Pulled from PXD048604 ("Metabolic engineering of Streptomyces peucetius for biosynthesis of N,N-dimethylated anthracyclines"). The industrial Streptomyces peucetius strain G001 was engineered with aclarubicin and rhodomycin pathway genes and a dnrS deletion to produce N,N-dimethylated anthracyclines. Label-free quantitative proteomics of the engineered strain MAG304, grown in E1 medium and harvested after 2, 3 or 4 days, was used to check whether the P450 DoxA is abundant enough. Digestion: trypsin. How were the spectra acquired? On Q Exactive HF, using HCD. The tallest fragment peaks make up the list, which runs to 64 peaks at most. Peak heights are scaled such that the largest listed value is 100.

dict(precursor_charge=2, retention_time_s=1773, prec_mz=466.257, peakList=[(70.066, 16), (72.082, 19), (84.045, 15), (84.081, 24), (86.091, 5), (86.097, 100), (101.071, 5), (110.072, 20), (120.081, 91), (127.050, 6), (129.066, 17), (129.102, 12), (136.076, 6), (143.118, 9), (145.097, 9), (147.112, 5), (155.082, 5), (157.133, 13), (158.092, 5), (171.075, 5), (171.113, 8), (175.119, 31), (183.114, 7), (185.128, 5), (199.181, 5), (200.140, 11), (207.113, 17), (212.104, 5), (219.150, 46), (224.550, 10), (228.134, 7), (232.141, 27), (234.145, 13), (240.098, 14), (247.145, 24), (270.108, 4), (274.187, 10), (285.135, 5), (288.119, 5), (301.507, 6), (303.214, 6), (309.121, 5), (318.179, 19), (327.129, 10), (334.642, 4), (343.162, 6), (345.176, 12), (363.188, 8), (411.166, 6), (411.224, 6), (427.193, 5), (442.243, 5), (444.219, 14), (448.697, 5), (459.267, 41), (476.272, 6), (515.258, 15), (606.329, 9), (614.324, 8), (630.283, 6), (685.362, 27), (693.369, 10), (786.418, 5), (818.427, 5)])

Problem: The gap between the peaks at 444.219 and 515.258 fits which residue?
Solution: The match is alanine (A): gap 71.039, residue mass 71.037.

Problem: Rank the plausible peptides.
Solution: FVAVAPDGR, 98%

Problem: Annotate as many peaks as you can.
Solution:
* 175.119 = y1+
* 232.141 = y2+
* 444.219 = y4+
* 515.258 = y5+
* 614.324 = y6+
* 685.362 = y7+
* 247.145 = b2+
* 318.179 = b3+
* 158.092 = y1-NH3+
* 427.193 = y4-NH3+
* 219.150 = a2+
* 270.108 = PDG internal
* 70.066 = imm. P
* 72.082 = imm. V
* 120.081 = imm. F

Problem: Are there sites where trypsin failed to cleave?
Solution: It has none.

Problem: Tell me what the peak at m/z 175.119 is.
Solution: m/z 175.119 is identified as y1+, representing the last residue (R), charge 1+.

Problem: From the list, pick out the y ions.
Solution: y1, y2, y4, y5, y6 and y7.

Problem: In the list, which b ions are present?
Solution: b2 and b3.